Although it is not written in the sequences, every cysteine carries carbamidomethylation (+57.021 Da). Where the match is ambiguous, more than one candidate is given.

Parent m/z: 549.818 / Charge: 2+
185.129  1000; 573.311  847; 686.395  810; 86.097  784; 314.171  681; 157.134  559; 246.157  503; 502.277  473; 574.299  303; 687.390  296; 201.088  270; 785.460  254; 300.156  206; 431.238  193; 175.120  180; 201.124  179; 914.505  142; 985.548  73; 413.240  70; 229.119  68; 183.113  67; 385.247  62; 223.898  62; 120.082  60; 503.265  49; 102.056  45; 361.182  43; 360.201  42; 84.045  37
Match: not identified
Observed mass: 1097.621 Da

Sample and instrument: Cleaved with trypsin. Fragmentation: HCD.